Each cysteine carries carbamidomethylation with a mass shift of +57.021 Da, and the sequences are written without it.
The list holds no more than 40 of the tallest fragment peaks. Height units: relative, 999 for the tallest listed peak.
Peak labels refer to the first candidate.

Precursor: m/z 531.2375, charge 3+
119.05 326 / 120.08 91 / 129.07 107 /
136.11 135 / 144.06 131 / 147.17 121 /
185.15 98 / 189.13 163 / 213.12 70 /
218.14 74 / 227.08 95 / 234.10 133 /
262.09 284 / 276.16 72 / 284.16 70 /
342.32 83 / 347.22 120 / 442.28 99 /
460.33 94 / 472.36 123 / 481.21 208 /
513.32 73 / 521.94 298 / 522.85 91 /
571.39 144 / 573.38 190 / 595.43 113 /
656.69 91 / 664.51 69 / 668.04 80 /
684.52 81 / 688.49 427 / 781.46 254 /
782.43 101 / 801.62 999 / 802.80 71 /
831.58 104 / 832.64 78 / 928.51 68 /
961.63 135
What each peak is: 688.49 is y12^2 | 781.46 is y7 | 189.13 is a2 | 136.11 is immonium Y | 147.17 is y1 | 595.43 is y5 | 129.07 is y1-H2O | 782.43 is y7 isotope | 218.14 is y2 | 276.16 is b5^2 | 664.51 is b6 | 928.51 is y8
Matches:
1) DTYGNLM(ox)GEEFTAK	0.99
Modified residues: oxidation on M7
Formula: C68H102N16O26S
Precursor error: +2.2 ppm
Share of listed intensity explained: 28%
Cleavages seen: 7 of 13
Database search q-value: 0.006
Organism: Toxoplasma gondii
Order taken from the database: D1-T2, Y3-N5, G8-E9, E10-T12

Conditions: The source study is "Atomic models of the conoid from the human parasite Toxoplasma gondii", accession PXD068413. Organism of origin: Toxoplasma gondii. The peptides result from digestion with trypsin. MS used: Orbitrap Eclipse. Expect fragment mass errors of up to 0.5 m/z.